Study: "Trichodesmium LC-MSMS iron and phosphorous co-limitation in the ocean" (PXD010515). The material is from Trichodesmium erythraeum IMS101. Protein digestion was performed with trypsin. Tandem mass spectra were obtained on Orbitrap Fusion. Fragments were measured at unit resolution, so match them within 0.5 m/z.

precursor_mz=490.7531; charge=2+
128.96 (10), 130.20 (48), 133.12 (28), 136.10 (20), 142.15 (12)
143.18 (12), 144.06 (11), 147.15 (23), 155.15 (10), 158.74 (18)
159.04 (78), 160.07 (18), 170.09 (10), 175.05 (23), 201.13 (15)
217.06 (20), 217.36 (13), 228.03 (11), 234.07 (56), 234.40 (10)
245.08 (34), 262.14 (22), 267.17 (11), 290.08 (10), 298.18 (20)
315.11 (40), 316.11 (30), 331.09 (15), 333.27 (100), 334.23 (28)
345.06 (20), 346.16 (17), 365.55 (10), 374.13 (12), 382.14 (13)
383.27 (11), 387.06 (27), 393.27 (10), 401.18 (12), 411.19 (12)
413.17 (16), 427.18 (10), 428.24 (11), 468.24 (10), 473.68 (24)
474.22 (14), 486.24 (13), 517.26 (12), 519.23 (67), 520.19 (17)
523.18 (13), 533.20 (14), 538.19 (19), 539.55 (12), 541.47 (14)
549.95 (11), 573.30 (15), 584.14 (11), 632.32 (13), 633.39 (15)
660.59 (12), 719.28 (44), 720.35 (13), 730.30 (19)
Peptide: NFSLWWK (very high, 99%)
Modifications: none; Calculated monoisotopic mass: 979.4916 Da; Mass error: +0.1 ppm; Matched intensity: 40%; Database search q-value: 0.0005; Organism: Trichodesmium erythraeum; Observed mass: 979.492 Da; Residues whose order the peaks leave open: N1-F2
Explained peaks:
* 333.27 = y2
* 159.04 = immonium W
* 519.23 = y3
* 234.07 = a2
* 719.28 = y5
* 315.11 = y2-H2O
* 245.08 = b2-NH3
* 147.15 = y1
* 262.14 = b2
* 520.19 = y3 isotope
* 331.09 = b3-H2O
* 632.32 = y4
* 720.35 = y5 isotope